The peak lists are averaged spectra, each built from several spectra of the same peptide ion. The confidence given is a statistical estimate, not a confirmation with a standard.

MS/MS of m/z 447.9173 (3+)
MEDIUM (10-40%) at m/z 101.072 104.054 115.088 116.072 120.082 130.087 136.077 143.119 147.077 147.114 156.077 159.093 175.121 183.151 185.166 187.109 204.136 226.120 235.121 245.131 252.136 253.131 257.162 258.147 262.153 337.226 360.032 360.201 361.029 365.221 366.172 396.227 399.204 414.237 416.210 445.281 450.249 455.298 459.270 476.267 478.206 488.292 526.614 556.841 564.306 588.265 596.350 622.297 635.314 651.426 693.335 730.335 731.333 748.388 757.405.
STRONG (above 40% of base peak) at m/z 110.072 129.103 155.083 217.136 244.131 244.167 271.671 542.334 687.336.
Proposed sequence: DSAKDAVIPGLQK - 90%
Modified residues: none; Formula: C58H100N16O20; Calculated mass: 1340.7300 Da; From protein: Protein YihD (yihD, P0ADP9); Taxon: Escherichia coli; Order taken from the database: D1-A6, G10-Q12
Assigned peaks: 101.072 imm. Q, 129.103 y1-H2O, 130.087 y1-NH3, 147.114 y1, 257.162 y2-H2O, 258.147 y2-NH3, 271.671 y5++, 445.281 y4, 542.334 y5, 588.265 b6, 687.336 b7

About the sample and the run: Source species: Escherichia coli. Ion dissociation was performed by HCD.